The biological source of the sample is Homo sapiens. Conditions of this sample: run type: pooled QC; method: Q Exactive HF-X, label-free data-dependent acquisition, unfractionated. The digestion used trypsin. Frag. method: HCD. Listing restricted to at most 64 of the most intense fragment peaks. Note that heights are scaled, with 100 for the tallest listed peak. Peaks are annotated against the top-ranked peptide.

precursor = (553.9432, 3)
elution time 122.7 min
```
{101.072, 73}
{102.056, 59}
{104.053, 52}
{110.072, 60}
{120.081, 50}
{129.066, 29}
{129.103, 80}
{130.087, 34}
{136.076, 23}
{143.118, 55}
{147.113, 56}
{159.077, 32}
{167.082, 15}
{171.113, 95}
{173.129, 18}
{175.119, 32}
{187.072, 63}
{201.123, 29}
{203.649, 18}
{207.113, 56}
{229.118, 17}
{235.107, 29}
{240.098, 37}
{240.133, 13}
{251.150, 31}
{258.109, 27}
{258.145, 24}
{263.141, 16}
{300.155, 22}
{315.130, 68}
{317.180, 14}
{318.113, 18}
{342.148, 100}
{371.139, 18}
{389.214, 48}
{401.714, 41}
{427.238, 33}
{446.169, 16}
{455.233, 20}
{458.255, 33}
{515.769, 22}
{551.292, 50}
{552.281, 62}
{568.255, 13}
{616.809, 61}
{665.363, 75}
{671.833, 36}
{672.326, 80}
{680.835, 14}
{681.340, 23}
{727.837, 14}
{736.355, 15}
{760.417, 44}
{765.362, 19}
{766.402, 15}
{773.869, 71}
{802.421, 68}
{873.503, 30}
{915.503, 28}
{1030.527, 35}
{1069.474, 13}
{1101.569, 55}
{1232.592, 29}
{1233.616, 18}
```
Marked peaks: Q immonium (101.072), E immonium (102.056), M immonium (104.053), H immonium (110.072), y1-H2O (129.103), y1-NH3 (130.087), Y immonium (136.076), a2 (143.118), y1 (147.113), GE-CO internal (159.077), b2 (171.113), GE internal (187.072), DL-CO internal (201.123), DL internal (229.118), EQ-H2O internal (240.098), LH internal (251.150), EQ internal (258.109), y2-NH3 (258.145), b3 (300.155), GEQ internal (315.130), MAD internal (318.113), y3 (389.214), y6^2 (401.714), GEQM internal (446.169), y7^2 (458.255), y8^2 (515.769), y9^2 (551.292), y4 (552.281), y10^2 (616.809), y5 (665.363), y11-H2O^2 (671.833), y11-NH3^2 (672.326), y11^2 (680.835), y11^2 M+1 (681.340), y12-H2O^2 (736.355), y13-NH3^2 (765.362), y13^2 (773.869), y6 (802.421), y7 (915.503), y8 (1030.527), y9 (1101.569)
Assignment: LGEQMADLHLYNQK
Confidence: 0.99
Runners-up: none close
Mods: none; Formula: C72H114N20O23S; Theoretical neutral mass: 1658.8086 Da; Mass error: -0.5 ppm; Backbone bonds with an ion: 12 of 13; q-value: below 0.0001; Stretches of unproven order: N12-Q13